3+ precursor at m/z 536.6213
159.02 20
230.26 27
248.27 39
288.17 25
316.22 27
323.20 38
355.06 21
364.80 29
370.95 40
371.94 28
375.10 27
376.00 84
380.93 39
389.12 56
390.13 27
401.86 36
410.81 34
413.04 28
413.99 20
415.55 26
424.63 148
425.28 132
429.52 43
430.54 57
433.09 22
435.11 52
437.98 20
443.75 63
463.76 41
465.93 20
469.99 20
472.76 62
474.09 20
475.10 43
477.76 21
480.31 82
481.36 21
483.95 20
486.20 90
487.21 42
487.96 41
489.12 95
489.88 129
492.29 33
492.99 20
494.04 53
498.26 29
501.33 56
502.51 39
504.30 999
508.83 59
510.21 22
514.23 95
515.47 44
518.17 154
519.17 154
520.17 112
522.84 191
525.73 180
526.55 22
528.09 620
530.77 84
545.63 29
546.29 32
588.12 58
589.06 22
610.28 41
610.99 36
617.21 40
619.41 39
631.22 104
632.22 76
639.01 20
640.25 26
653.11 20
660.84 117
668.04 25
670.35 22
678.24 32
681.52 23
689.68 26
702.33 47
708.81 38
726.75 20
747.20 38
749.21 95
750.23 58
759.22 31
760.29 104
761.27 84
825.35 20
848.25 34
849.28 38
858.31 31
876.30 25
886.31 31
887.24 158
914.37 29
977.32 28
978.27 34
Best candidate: (tmt)-M(ox)SVDAVEIETLR
Est. probability: 0.99
Molecular formula: C65[13C]4H119N16[15N]O24S; Calculated mass: 1606.8439 Da; Bond coverage: 7 of 11; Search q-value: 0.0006; From protein: General transcription factor II-I (GTF2I, P78347); Residues: 102-113; Measured neutral mass: 1606.842 Da; Stretches of unproven order: M1-D4, L11-R12
Assignments:
288.17 → y(2)
389.12 → y(3)
424.63 → b(6)(2+)
480.31 → b(7)-18(2+)
489.12 → b(7)(2+)
514.23 → y(9)-18(2+)
518.17 → y(4)
530.77 → p-18(3+)
631.22 → y(5)
660.84 → b(10)(2+)
678.24 → b(4)
749.21 → b(5)
750.23 → b(5)+i
760.29 → y(6)
848.25 → b(6)
977.32 → b(7)

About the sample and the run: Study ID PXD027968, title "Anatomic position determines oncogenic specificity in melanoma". The sample was obtained from Homo sapiens. Sample details: strain: WM3918; material: melanoma cells; genotype: CRKL overexpression; extract: anti-V5 immunoprecipitation; multiplexed groups: V5-tagged CRKL bait (6 replicates) and untagged CRKL control (5 replicates). Protein cleavage by trypsin. Acquisition details: instrument Orbitrap Fusion Lumos, fragmentation CID. The fragment scans are low resolution (about ±0.5 m/z).